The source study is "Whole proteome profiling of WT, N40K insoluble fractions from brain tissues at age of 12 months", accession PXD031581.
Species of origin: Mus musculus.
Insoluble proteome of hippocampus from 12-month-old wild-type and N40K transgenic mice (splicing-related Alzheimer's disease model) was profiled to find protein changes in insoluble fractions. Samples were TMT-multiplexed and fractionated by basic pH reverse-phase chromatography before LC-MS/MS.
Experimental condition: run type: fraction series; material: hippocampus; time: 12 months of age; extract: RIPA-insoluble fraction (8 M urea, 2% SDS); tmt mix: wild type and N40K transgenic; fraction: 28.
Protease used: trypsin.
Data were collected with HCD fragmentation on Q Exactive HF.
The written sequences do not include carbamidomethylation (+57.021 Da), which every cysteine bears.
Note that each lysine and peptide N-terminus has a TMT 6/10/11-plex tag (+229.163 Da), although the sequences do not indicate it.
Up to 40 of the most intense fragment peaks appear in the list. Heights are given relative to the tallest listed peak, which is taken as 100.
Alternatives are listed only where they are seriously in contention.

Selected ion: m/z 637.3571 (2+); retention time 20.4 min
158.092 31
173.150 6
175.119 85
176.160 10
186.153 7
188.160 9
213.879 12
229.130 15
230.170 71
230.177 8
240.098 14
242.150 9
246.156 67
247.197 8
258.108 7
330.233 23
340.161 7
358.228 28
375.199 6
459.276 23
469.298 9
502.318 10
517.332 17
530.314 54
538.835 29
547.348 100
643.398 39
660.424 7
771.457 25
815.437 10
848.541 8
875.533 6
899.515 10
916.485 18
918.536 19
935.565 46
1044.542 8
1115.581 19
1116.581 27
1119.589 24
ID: QTALQQEAR
Confidence: confident, 99%
Monoisotopic mass: 1272.6989 Da; Mass error: +0.6 ppm; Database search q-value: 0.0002; Source protein: Neuronal pentraxin receptor (Nptxr, Q99J85); Protein positions: 130-138; Species: Mus musculus; Order not shown by the fragments: none
Peaks accounted for: y1 175.119 | y2 246.156 | y3 375.199 | y7 815.437 | y8 916.485 | b1 358.228 | b2 459.276 | b3 530.314 | b4 643.398 | b5 771.457 | b6 899.515 | y1-NH3 158.092 | y2-NH3 229.130 | a1 330.233 | a3 502.318 | int(QE-H2O) 240.098 | int(LQ) 242.150 | int(QE) 258.108 | cleaved tag 230.170